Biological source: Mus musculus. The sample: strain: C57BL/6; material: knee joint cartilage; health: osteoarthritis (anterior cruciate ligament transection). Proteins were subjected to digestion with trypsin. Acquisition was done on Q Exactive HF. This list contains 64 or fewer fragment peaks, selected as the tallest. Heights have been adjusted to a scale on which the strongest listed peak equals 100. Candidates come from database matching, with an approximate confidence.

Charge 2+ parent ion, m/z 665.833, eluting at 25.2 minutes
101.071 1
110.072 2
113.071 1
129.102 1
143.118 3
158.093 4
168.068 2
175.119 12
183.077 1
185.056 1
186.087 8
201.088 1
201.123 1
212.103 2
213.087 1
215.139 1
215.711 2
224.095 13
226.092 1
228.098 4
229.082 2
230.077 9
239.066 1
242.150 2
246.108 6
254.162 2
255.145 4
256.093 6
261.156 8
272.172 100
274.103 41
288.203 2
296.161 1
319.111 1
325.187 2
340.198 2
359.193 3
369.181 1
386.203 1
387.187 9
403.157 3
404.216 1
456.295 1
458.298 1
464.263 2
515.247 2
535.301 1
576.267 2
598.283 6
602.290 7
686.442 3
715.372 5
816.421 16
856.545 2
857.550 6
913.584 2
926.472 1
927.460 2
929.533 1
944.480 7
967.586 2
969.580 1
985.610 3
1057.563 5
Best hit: (cam)-TDLQTITNDPR
Chance of being right: 70%
Measured neutral mass: 1329.651 Da
Interpreted peaks: 175.12 y1, 272.17 y2, 602.29 y5, 715.37 y6, 816.42 y7, 1057.56 y9, 274.10 b2, 387.19 b3, 515.25 b4, 158.09 y1-NH3, 254.16 y2-H2O, 255.15 y2-NH3, 256.09 b2-H2O, 369.18 b3-H2O, 598.28 b5-H2O, 246.11 a2, 359.19 a3, 213.09 internal DP, 215.14 internal TI, 230.08 internal ND, 242.15 internal LQ, 101.07 immonium Q